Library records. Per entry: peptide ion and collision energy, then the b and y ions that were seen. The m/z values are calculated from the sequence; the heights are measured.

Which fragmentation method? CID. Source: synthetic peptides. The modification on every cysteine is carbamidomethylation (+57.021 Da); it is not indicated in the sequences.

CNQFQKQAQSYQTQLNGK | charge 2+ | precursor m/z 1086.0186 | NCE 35
318.177(0.06)(y3) 403.139(0.17)(b3) 431.261(0.20)(y4) 519.764(0.01)(y9++)
550.208(0.22)(b4) 559.320(0.05)(y5) 567.261(0.03)(b9++) 583.794(0.01)(y10++)
619.312(0.02)(y11++) 660.367(0.46)(y6) 678.266(0.21)(b5) 692.309(0.02)(b11++)
747.389(0.07)(y13++) 756.338(0.11)(b12++) 788.426(0.34)(y7) 806.361(0.18)(b6)
806.862(0.18)(b13++) 811.418(0.08)(y14++) 870.892(0.03)(b14++) 884.952(0.06)(y15++)
927.434(0.15)(b15++) 934.420(0.34)(b7) 948.982(0.16)(y16++) 951.489(0.49)(y8)
984.455(0.09)(b16++) 1005.457(0.37)(b8) 1012.966(0.05)(b17++) 1038.521(1.00)(y9)
1133.516(0.47)(b9) 1166.580(0.37)(y10) 1220.548(0.28)(b10) 1237.617(0.82)(y11)
1365.676(0.70)(y12) 1383.611(0.28)(b11) 1493.771(0.49)(y13) 1511.670(0.35)(b12)
1612.717(0.08)(b13) 1621.829(0.24)(y14) 1740.776(0.09)(b14) 1768.898(0.08)(y15)
1853.860(0.14)(b15) 1967.903(0.06)(b16)

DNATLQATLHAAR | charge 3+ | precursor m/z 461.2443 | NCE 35
159.100(0.01)(y3++) 175.119(0.01)(y1) 227.630(0.03)(y4++) 230.077(0.17)(b2)
246.156(0.02)(y2) 284.172(0.05)(y5++) 301.114(0.10)(b3) 317.193(0.01)(y3)
334.696(0.05)(y6++) 370.214(0.10)(y7++) 402.162(0.08)(b4) 434.243(0.22)(y8++)
454.252(0.05)(y4) 490.785(0.68)(y9++) 515.246(0.02)(b5) 533.270(0.01)(b10++)
541.309(0.57)(y10++) 568.788(0.02)(b11++) 576.828(1.00)(y11++) 604.307(0.01)(b12++)
633.849(0.01)(y12++) 643.305(0.01)(b6) 668.384(0.01)(y6) 714.342(0.01)(b7)
739.421(0.02)(y7) 815.389(0.01)(b8) 867.480(0.01)(y8) 928.473(0.01)(b9)
980.564(0.01)(y9) 1081.611(0.01)(y10)

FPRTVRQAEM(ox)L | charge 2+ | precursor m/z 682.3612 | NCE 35
245.128(0.02)(b2) 279.137(0.06)(y2) 379.227(0.09)(b6++) 382.192(0.01)(y6++)
401.230(0.09)(b3) 408.180(0.02)(y3) 431.726(0.01)(y7++) 443.256(0.10)(b7++)
478.775(0.13)(b8++) 479.217(0.13)(y4) 502.277(0.04)(b4) 543.296(1.00)(b9++)
560.301(0.36)(y9++) 601.346(0.10)(b5) 607.276(0.44)(y5) 608.827(0.43)(y10++)
616.814(0.76)(b10++) 757.447(0.14)(b6) 763.377(0.04)(y6) 862.445(0.07)(y7)
885.505(0.01)(b7) 956.542(0.01)(b8) 963.493(0.19)(y8) 1085.585(0.01)(b9)
1119.594(0.01)(y9) 1216.647(0.01)(y10) 1232.620(0.01)(b10)

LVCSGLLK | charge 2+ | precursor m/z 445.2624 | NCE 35
147.113(0.01)(y1) 213.160(0.22)(b2) 260.197(0.01)(y2) 339.186(0.04)(y6++)
373.190(0.06)(b3) 373.281(0.06)(y3) 388.720(0.03)(y7++) 430.302(0.02)(y4)
460.222(0.01)(b4) 517.244(0.09)(b5) 517.334(0.09)(y5) 630.328(0.01)(b6)
677.365(1.00)(y6) 743.412(0.02)(b7) 776.433(0.04)(y7)

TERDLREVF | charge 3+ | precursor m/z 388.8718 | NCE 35
166.086(0.15)(y1) 194.103(0.01)(b3++) 231.098(0.01)(b2) 251.616(0.01)(b4++)
265.155(0.01)(y2) 308.158(0.01)(b5++) 332.195(0.01)(y5++) 394.197(0.01)(y3)
450.730(0.09)(b7++) 467.759(0.05)(y7++) 500.265(1.00)(b8++) 502.226(0.02)(b4)
532.280(0.04)(y8++) 550.298(0.02)(y4) 615.310(0.01)(b5) 663.382(0.01)(y5)
771.411(0.01)(b6) 778.409(0.01)(y6)

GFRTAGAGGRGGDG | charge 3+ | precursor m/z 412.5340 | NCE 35
181.103(0.01)(b3++) 191.066(0.03)(y2) 205.097(0.01)(b2) 231.109(0.01)(y5++)
231.627(0.01)(b4++) 248.088(0.01)(y3) 259.620(0.04)(y6++) 267.145(0.04)(b5++)
288.130(0.78)(y7++) 295.656(0.05)(b6++) 305.109(0.02)(y4) 323.649(0.36)(y8++)
331.174(0.58)(b7++) 352.160(0.20)(y9++) 359.685(0.23)(b8++) 361.198(0.04)(b3)
387.678(0.21)(y10++) 388.196(0.07)(b9++) 438.202(0.01)(y11++) 461.210(0.03)(y5)
462.246(0.03)(b4) 466.246(0.12)(b10++) 516.253(0.21)(y12++) 518.232(0.30)(y6)
523.268(0.11)(b12++) 533.283(0.24)(b5) 575.253(1.00)(y7) 580.781(0.26)(b13++)
590.305(0.21)(b6) 646.290(0.04)(y8) 661.342(0.34)(b7) 703.312(0.05)(y9)
718.363(0.02)(b8) 774.349(0.01)(y10)

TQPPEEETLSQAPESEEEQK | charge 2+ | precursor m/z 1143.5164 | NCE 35
327.166(0.01)(b3) 404.214(0.01)(y3) 424.219(0.01)(b4) 533.257(0.01)(y4)
553.262(0.01)(b5) 631.281(0.01)(y11++) 662.299(0.01)(y5) 682.304(0.01)(b6)
687.823(0.01)(y12++) 738.347(0.01)(y13++) 749.331(0.01)(y6) 802.868(0.01)(y14++)
811.347(0.01)(b7) 867.389(0.01)(y15++) 878.374(0.01)(y7) 912.395(0.01)(b8)
931.911(0.01)(y16++) 975.427(0.10)(y8) 980.437(0.01)(y17++) 1025.479(0.02)(b9)
1028.963(1.00)(y18++) 1046.464(0.06)(y9) 1092.993(0.01)(y19++) 1112.511(0.01)(b10)
1174.522(0.01)(y10) 1240.569(0.01)(b11) 1261.554(0.05)(y11) 1311.606(0.03)(b12)
1374.638(0.01)(y12) 1408.659(0.01)(b13) 1475.686(0.01)(y13) 1537.702(0.01)(b14)
1604.729(0.01)(y14) 1624.734(0.01)(b15) 1733.771(0.01)(y15) 1753.776(0.01)(b16)
1862.814(0.01)(y16) 1882.819(0.01)(b17) 1959.867(0.01)(y17)

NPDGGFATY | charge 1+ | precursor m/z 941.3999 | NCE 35
283.129(0.01)(y2) 327.130(0.04)(b3) 354.166(0.01)(y3) 384.151(0.02)(b4)
441.173(0.06)(b5) 501.234(0.01)(y4) 558.256(0.01)(y5) 588.241(0.40)(b6)
615.277(0.17)(y6) 659.278(0.80)(b7) 730.304(0.07)(y7) 760.326(1.00)(b8)
827.357(0.61)(y8)

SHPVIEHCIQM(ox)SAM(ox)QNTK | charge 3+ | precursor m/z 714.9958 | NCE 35
211.113(0.01)(b4++) 225.098(0.07)(b2) 248.160(0.01)(y2) 319.152(0.01)(y5++)
332.177(0.01)(b6++) 362.203(0.01)(y3) 398.187(0.01)(y7++) 400.706(0.01)(b7++)
421.219(0.01)(b4) 471.705(0.01)(y8++) 480.721(0.01)(b8++) 490.262(0.01)(y4)
534.303(0.01)(b5) 535.734(0.02)(y9++) 537.263(0.01)(b9++) 592.276(0.01)(y10++)
601.293(0.03)(b10++) 637.297(0.02)(y5) 663.346(0.01)(b6) 672.291(0.02)(y11++)
674.810(0.03)(b11++) 708.334(0.01)(y6) 740.821(0.01)(y12++) 753.845(0.01)(b13++)
795.367(0.02)(y7) 800.405(0.01)(b7) 805.342(0.01)(y13++) 827.363(0.01)(b14++)
861.884(0.02)(y14++) 891.392(0.01)(b15++) 911.418(0.02)(y15++) 942.402(0.03)(y8)
948.414(0.02)(b16++) 959.945(1.00)(y16++) 960.436(1.00)(b8) 1028.474(0.01)(y17++)
1070.460(0.01)(y9) 1073.520(0.01)(b9) 1183.545(0.01)(y10) 1201.578(0.01)(b10)
1343.575(0.01)(y11) 1480.634(0.01)(y12) 1781.777(0.01)(b15)

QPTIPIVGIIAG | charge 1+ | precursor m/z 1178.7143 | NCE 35
373.245(0.02)(y4) 430.266(0.01)(y5) 440.250(0.02)(b4) 529.334(0.02)(y6)
537.303(0.01)(b5) 642.419(0.01)(y7) 650.387(0.04)(b6) 739.471(0.31)(y8)
749.456(0.08)(b7) 806.477(0.05)(b8) 852.555(0.03)(y9) 919.561(0.23)(b9)
953.603(0.01)(y10) 1032.645(0.33)(b10) 1050.656(0.02)(y11) 1103.682(1.00)(b11)

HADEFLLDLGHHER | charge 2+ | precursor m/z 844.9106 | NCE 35
304.162(0.04)(y2) 324.130(0.06)(b3) 432.210(0.01)(y7++) 441.220(0.12)(y3)
453.173(0.08)(b4) 471.222(0.02)(b8++) 488.752(0.01)(y8++) 545.294(0.02)(y9++)
556.275(0.02)(b10++) 578.279(0.16)(y4) 600.241(0.14)(b5) 624.804(0.01)(b11++)
635.301(0.37)(y5) 683.349(0.05)(y11++) 693.333(0.02)(b12++) 713.325(0.25)(b6)
740.863(0.23)(y12++) 748.385(1.00)(y6) 776.381(0.17)(y13++) 826.409(0.51)(b7)
863.412(0.40)(y7) 941.436(0.67)(b8) 976.496(0.39)(y8) 1054.520(0.19)(b9)
1089.580(0.26)(y9) 1111.542(0.12)(b10) 1236.648(0.20)(y10) 1248.601(0.13)(b11)
1365.691(0.20)(y11) 1385.660(0.07)(b12) 1480.718(0.21)(y12) 1514.702(0.09)(b13)
1551.755(0.04)(y13)

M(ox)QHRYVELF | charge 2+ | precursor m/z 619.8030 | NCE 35
276.101(0.02)(b2) 279.170(0.05)(y2) 285.134(0.01)(b4++) 366.666(0.04)(b5++)
408.213(0.02)(y3) 413.160(0.02)(b3) 416.200(0.10)(b6++) 480.721(0.97)(b7++)
482.256(0.03)(y7++) 507.281(0.01)(y4) 537.263(1.00)(b8++) 546.285(0.03)(y8++)
569.261(0.04)(b4) 670.345(0.01)(y5) 732.325(0.03)(b5) 826.446(0.05)(y6)
831.393(0.16)(b6) 960.436(0.12)(b7) 963.505(0.06)(y7) 1073.520(0.02)(b8)
1091.563(0.01)(y8)

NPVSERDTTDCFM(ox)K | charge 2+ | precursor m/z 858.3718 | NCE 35
294.148(0.06)(y2) 311.171(0.05)(b3) 398.203(0.09)(b4) 399.691(0.04)(b7++)
441.217(0.07)(y3) 450.215(0.01)(b8++) 527.246(0.03)(b5) 558.252(0.08)(b10++)
595.252(0.01)(y9++) 601.247(0.63)(y4) 638.267(0.07)(b11++) 683.347(0.07)(b6)
716.274(0.12)(y5) 798.374(0.16)(b7) 801.350(0.13)(y13++) 899.422(0.08)(b8)
918.370(0.20)(y7) 1000.469(0.10)(b9) 1115.496(1.00)(b10) 1189.498(0.08)(y9)
1275.527(0.05)(b11) 1318.540(0.03)(y10) 1405.572(0.04)(y11) 1422.595(0.11)(b12)
1569.631(0.03)(b13)

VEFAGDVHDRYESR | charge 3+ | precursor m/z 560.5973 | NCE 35
175.119(0.01)(y1) 196.100(0.01)(y3++) 229.118(0.09)(b2) 262.151(0.01)(y2)
277.632(0.01)(y4++) 355.683(0.01)(y5++) 376.187(0.02)(b3) 391.194(0.01)(y3)
413.196(0.01)(y6++) 428.203(0.01)(b8++) 447.224(0.02)(b4) 481.726(0.01)(y7++)
504.245(0.01)(b5) 531.260(0.04)(y8++) 554.257(0.01)(y4) 588.773(0.01)(y9++)
617.284(0.09)(y10++) 619.272(0.01)(b6) 645.299(0.01)(b11++) 652.803(0.17)(y11++)
709.820(0.01)(b12++) 710.358(0.02)(y5) 718.341(0.01)(b7) 726.337(1.00)(y12++)
753.336(0.01)(b13++) 790.858(0.09)(y13++) 825.385(0.01)(y6) 855.400(0.01)(b8)
962.444(0.01)(y7) 970.427(0.01)(b9) 1233.561(0.01)(y10) 1289.591(0.01)(b11)
1304.598(0.01)(y11)